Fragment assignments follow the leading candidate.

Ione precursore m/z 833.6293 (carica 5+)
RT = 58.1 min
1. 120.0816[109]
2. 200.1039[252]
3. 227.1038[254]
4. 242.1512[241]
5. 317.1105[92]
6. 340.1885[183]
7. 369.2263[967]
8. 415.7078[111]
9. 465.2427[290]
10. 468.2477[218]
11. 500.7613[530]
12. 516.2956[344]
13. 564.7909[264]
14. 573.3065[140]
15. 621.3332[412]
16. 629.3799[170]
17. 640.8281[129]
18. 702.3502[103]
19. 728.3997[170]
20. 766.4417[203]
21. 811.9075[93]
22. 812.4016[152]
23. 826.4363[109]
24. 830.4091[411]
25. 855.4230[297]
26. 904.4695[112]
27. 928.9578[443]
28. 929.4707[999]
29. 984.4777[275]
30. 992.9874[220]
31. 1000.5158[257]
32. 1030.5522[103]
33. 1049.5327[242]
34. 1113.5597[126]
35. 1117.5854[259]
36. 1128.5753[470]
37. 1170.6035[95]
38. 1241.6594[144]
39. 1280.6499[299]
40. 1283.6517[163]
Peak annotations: [(369.2263, "y3"), (516.2956, "y4"), (629.3799, "y5"), (766.4417, "y6"), (1030.5522, "y8"), (1117.5854, "y9"), (1280.6499, "y10"), (640.8281, "y10^2"), (811.9075, "y13^2"), (855.4230, "y14^2"), (928.9578, "y15^2"), (992.9874, "y16^2"), (1049.5327, "y17^2"), (1113.5597, "y18^2"), (573.3065, "b5"), (702.3502, "b6"), (830.4091, "b7"), (929.4707, "b8"), (1000.5158, "b9"), (1128.5753, "b10"), (1241.6594, "b11"), (984.4777, "y16-NH3^2"), (812.4016, "b7-H2O"), (200.1039, "AQ internal"), (227.1038, "PE internal"), (242.1512, "QL internal"), (317.1105, "SND internal"), (340.1885, "PEL internal"), (468.2477, "PELQ internal"), (120.0816, "imm(F)")]
Likeliest peptide: TPFQVEQVAQLLTGSPELQLQFSNDIYSTYHLFPPR 90%; else PTFQVEQVAQLLTGSPELQLQFSNDIYSTYHLFPPR 10%
The peaks leave doubt about the order of one residue pair.
Formula: C192H287N47O57 | Monoisotopic mass: 4163.1004 Da | Precursor mass error: +2.3 ppm | Matched intensity: 78% | Cleavages seen: 20 of 35 | Source protein: m7GpppX diphosphatase (DCPS, Q96C86) | Neutral mass: 4163.110 Da

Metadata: organism=Homo sapiens. Proteins were digested with trypsin. Fragment ions were generated by HCD.